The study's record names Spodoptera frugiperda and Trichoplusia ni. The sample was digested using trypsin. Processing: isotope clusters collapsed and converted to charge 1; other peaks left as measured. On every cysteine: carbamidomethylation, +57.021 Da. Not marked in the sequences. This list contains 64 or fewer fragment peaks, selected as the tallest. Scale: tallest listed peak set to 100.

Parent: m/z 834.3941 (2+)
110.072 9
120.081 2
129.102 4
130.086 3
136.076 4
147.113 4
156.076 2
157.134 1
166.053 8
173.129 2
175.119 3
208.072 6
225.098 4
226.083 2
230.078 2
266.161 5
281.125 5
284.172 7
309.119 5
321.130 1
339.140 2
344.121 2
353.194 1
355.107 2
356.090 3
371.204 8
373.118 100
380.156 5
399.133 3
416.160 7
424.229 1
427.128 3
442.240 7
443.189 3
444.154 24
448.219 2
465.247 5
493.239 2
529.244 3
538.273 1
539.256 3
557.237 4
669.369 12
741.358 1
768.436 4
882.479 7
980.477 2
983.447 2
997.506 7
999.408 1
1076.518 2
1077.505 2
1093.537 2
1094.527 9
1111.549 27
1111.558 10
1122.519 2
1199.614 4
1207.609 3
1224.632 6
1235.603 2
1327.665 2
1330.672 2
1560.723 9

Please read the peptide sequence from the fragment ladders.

The precursor sits at m/z 834.3941 with charge 2+, so the neutral mass is 1666.774 Da.

Stepping through the y ions from the C-terminus, beginning from water plus a proton (19.018):
y1 147.113: +128.095 = K
y2 284.172: +137.059 = H
y3 371.204: +87.032 = S
y4 442.240: +71.036 = A
y6 669.369: +227.129 = perhaps A + R, or L/I + N, or Q + V (order unknown)
y7 768.436: +99.067 = V
y8 882.479: +114.043 = N
y9 997.506: +115.027 = D
y10 1111.549: +114.043 = N
y11 1224.632: +113.083 = L/I
Last y -> MH+ (whole peptide): 443.15 = an unassigned stretch

b series, N-terminal residue first, counted from a proton (1.007):
b(n) 226.083: +225.076 = an unassigned stretch
b(n) 373.118: +147.035 = M(+15.99)
b(n) 444.154: +71.036 = A
b(n) 557.237: +113.083 = L/I

These singly charged ions give only part of the sequence: [gap 225.076]M(ox)ALNDNV[gap 227.129]ASHK. Mass does not tell L from I, so L stands for either.

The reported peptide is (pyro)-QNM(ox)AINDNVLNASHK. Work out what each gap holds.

The gap of 225.076 is (pyro)-QN, calculated 225.075.
The gap of 227.129 is LN, calculated 227.127.
Its calculated mass is 1666.773 Da, and the precursor gives 1666.774.

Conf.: almost certain
Fragment assignments:
b3 373.118
y10 1111.549
b4 444.154
y6 669.369
y10-NH3 1094.527
Imm-H 110.072
y3 371.204
y2 284.172
a4 416.160
y8 882.479
y9 997.506
y4 442.240
y11 1224.632
b2-H2O 208.072
y2-H2O 266.161
b3-CH4SO 309.119
b4-CH4SO 380.156
internal SH 225.098
y1 147.113
y1-H2O 129.102
b5 557.237
y7 768.436
b4-NH3 427.128
a5 529.244
b3-NH3 356.090
y11-NH3 1207.609
internal NDNV 443.189
y5-NH3 539.256
y1-NH3 130.086
y10-H2O 1093.537
internal ND 230.078
b5-CH4SO 493.239
b2 226.083
internal NDN 344.121
y9-NH3 980.477
b3-H2O 355.107
y3-H2O 353.194
y4-H2O 424.229
y5-H2O 538.273